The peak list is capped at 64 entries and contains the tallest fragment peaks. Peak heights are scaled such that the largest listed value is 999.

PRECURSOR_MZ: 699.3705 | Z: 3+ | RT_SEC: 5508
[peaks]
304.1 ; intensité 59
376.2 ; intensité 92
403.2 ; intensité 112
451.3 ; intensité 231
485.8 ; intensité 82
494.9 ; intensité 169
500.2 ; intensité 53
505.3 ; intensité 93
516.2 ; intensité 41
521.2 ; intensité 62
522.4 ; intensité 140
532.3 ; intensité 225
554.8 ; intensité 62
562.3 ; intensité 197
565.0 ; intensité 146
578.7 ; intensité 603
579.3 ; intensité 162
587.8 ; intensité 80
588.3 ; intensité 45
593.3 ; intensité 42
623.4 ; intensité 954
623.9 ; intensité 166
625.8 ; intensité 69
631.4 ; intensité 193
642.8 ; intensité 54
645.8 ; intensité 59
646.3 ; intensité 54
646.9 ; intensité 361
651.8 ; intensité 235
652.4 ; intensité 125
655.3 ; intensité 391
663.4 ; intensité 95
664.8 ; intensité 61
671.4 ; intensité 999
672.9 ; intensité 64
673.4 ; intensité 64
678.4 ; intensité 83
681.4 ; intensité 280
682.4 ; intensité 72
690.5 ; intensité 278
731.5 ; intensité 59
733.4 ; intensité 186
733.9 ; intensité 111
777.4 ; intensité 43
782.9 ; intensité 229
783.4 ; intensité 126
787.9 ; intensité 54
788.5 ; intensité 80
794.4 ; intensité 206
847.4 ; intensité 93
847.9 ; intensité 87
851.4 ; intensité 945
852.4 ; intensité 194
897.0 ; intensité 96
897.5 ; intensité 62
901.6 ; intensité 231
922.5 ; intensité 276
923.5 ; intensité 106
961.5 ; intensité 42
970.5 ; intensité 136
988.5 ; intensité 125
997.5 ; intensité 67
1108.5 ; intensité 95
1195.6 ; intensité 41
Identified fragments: y2 (304.1), y3 (403.2), b7(2+) (494.9), b2 (521.2), y4 (532.3), y9(2+) (554.8), b8-H2O(2+) (578.7), b8(2+) (587.8), b9(2+) (623.4), y5 (631.4), b10-H2O(2+) (642.8), b10(2+) (651.8), y11(2+) (655.3), b4 (731.5), b11(2+) (733.4), y6-NH3 (777.4), b12(2+) (782.9), b5 or y14(2+) (788.5), y6 (794.4), b13(2+) (847.4), y7 (851.4), y7 iso1 (852.4), b14(2+) (897.0), b6 (901.6), y8 (922.5), y8 iso1 (923.5), b15(2+) (961.5), b7-H2O (970.5), b7 (988.5), y9 (1108.5), y10 (1195.6)
Plausible peptides:
1. (tmtpro)-DTPLGLSWAGYVEVER (99%)
Modified residues: a TMTpro tag on the N-terminus; Molecular formula: C89[13C]7H147N21[15N]2O29; Monoisotopic mass: 2095.0911 Da; Mass error: -0.7 ppm; Source protein: beta-N-acetylhexosaminidase (KY5_2925c, A0A291Q8Z3); Stretches of unproven order: D1-T2, P3-L4

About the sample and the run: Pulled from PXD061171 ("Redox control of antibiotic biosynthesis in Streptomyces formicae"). Taxon: Streptomyces formicae. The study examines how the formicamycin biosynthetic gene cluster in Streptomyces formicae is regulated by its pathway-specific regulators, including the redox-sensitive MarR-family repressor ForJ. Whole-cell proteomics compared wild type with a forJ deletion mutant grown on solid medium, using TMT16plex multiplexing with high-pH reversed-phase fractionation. Recorded for this sample: material: whole-cell biomass; medium: SFM agar; time: 5 days growth. The proteins underwent trypsin digestion. Mass spectrometer Orbitrap Eclipse, fragmentation CID. Fragments were measured at unit resolution, so match them within 0.5 m/z.